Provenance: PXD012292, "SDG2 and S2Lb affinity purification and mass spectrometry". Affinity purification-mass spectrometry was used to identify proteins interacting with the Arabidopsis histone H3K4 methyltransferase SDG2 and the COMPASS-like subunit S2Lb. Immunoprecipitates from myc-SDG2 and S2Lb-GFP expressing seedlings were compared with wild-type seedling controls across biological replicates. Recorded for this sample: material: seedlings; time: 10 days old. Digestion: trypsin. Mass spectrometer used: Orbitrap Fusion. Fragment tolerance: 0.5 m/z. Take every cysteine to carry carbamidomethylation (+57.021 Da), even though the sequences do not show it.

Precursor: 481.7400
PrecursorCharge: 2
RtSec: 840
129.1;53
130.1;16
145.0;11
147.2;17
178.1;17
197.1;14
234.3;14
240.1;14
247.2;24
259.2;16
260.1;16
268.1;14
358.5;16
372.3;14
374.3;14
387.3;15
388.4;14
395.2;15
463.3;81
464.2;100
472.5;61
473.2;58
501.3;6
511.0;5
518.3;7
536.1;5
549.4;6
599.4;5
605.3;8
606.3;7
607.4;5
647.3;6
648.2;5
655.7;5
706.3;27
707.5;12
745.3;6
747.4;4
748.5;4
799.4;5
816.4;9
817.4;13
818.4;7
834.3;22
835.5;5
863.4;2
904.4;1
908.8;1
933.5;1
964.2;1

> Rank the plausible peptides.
{"KQTCPNSK": 0.99}

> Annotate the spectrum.
parent-H2O²⁺ at 472.5 | y1-H2O at 129.1 | y6 at 706.3 | y7 at 834.3 | y1 at 147.2 | b3 at 358.5 | b2-NH3 at 240.1 | y2 at 234.3 | y7-NH3 at 817.4 | y6 isotope at 707.5 | b7 at 816.4 | y5 at 605.3 | y7-NH3 isotope at 818.4 | b4 at 518.3 | b4-NH3 at 501.3 | b7-NH3 at 799.4 | y7 isotope at 835.5

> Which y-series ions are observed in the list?
y1, y2, y5, y6 and y7.

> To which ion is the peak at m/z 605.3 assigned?
Ion: y5. m/z: 605.3. Corresponds to the last 5 residues (CPNSK), charge 1+.

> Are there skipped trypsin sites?
n = 1; after K1.

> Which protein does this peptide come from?
Leucine-rich repeat (LRR) family protein (AN1_LOCUS4092, A0A654EST8), residues 442 to 449; the same sequence is also encoded elsewhere (other genes: 4).